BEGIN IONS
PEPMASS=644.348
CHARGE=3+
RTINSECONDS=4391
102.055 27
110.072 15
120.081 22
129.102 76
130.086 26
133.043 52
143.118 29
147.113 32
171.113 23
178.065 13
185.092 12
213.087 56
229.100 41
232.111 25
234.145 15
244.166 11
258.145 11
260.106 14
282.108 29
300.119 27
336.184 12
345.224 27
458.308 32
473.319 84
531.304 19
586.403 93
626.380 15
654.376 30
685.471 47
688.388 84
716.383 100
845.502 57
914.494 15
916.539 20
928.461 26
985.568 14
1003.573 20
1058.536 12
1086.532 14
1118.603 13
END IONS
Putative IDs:
  GRVFANAPDSAC(cam)VIGLRK, almost certain
Mods: carbamidomethylation on C12 | Monoisotopic mass: 1930.0207 Da | Matched intensity: 80% | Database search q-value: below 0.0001 | Order not shown by the fragments: G1-A5, N6-A7, G15-R17
Peak labels: 120.081: immonium F, 129.102: y1-H2O, 130.086: y1-NH3, 133.043: immonium C(cam), 143.118: int(IG-CO), 147.113: y1, 171.113: int(IG), 185.092: int(PD-CO), 213.087: int(PD), 232.111: int(C(cam)V-CO), 260.106: int(C(cam)V), 282.108: int(PDS-H2O), 300.119: int(PDS), 473.319: y4, 531.304: b5, 586.403: y5, 685.471: y6, 688.388: a7, 716.383: b7, 845.502: y7, 916.539: y8, 928.461: b9, 985.568: y9-H2O, 1003.573: y9, 1058.536: a11, 1086.532: b11, 1118.603: y10

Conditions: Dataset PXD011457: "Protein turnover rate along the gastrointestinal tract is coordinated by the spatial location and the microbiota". The sample was taken from Mus musculus. Proteolysis: trypsin. Peptide fragmentation: HCD.